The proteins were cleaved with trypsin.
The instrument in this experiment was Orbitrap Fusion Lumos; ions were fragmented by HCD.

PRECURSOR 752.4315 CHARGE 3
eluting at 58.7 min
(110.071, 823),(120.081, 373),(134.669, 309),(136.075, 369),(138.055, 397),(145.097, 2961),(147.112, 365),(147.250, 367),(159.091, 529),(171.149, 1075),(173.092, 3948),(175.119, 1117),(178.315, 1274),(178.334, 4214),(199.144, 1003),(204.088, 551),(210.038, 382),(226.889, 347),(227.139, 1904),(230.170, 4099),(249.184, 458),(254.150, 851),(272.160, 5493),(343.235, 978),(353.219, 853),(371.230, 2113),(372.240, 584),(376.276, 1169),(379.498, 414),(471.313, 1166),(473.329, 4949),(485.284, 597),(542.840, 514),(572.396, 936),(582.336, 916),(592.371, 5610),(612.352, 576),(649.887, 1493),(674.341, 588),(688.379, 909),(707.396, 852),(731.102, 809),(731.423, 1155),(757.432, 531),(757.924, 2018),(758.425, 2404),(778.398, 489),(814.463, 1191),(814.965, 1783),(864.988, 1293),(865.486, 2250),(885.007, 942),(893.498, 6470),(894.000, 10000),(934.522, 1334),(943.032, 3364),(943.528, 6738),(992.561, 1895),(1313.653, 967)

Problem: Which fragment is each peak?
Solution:
mz,ion
376.28,y1
473.33,y2
572.40,y3
542.84,y7²⁺
592.37,y8²⁺
649.89,y9²⁺
707.40,y10²⁺
757.92,y11²⁺
814.46,y12²⁺
864.99,y13²⁺
893.50,y14²⁺
943.03,y15²⁺
992.56,y16²⁺
173.09,b2
272.16,b3
371.23,b4
934.52,y15-NH3²⁺
254.15,b3-H2O
353.22,b4-H2O
145.10,a2
343.24,a4
171.15,internal VV-CO
199.14,internal VV
230.17,cleaved tag
758.43,y11²⁺ iso1
814.97,y12²⁺ iso1
865.49,y13²⁺ iso1
894.00,y14²⁺ iso1
943.53,y15²⁺ iso1

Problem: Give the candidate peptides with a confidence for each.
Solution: TAVVVGTITDDVRVQEVPK[TMT6plex]
Estimated confidence: 99%

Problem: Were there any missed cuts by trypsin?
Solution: Cleavage was missed after R13, for a total of 1.